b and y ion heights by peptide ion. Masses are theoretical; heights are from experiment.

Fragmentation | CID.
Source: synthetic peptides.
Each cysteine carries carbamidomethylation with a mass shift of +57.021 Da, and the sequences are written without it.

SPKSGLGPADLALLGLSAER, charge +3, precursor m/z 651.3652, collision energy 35
304.162 <60> <y2>; 313.187 <50> <b3>; 314.177 <10> <b7++>; 375.199 <330> <y3>;
429.756 <10> <y8++>; 455.735 <20> <b10++>; 462.231 <370> <y4>; 512.277 <30> <b11++>;
547.796 <130> <b12++>; 570.325 <50> <b6>; 575.315 <240> <y5>; 604.338 <370> <b13++>;
614.848 <20> <y12++>; 627.346 <60> <b7>; 632.336 <999> <y6>; 660.880 <170> <b14++>;
689.390 <260> <b15++>; 691.886 <10> <y14++>; 724.399 <20> <b8>; 745.420 <440> <y7>;
789.448 <529> <b17++>; 795.436 <10> <b9>; 824.967 <130> <b18++>; 858.504 <80> <y8>;
889.488 <100> <b19++>; 910.463 <20> <b10>; 929.541 <40> <y9>; 1023.547 <10> <b11>;
1094.584 <20> <b12>; 1207.668 <20> <b13>

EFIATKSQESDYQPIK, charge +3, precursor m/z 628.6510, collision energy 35
260.197 <34> <y2>; 277.118 <56> <b2>; 324.689 <11> <y5++>; 357.250 <225> <y3>;
382.203 <22> <y6++>; 389.211 <22> <b7++>; 390.202 <45> <b3>; 425.719 <79> <y7++>;
453.240 <22> <b8++>; 461.239 <22> <b4>; 485.308 <123> <y4>; 490.240 <67> <y8++>;
517.761 <67> <b9++>; 554.269 <101> <y9++>; 561.277 <79> <b10++>; 562.287 <79> <b5>;
597.786 <202> <y10++>; 618.791 <79> <b11++>; 648.372 <168> <y5>; 661.833 <786> <y11++>;
700.322 <22> <b12++>; 712.357 <741> <y12++>; 747.875 <999> <y13++>; 763.398 <213> <y6>;
764.352 <135> <b13++>; 777.414 <56> <b7>; 804.417 <449> <y14++>; 812.878 <157> <b14++>;
850.430 <247> <y7>; 869.420 <67> <b15++>; 877.952 <22> <y15++>; 905.473 <22> <b8>;
979.473 <90> <y8>

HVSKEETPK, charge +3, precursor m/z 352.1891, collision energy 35
147.113 <421> <y1>; 226.634 <421> <b4++>; 237.135 <736> <b2>; 244.166 <683> <y2>;
291.156 <421> <b5++>; 302.153 <105> <y5++>; 324.167 <368> <b3>; 345.213 <263> <y3>;
366.200 <158> <y6++>; 406.201 <421> <b7++>; 409.716 <579> <y7++>; 452.262 <368> <b4>;
454.727 <579> <b8++>; 459.251 <999> <y8++>; 474.256 <315> <y4>; 603.298 <263> <y5>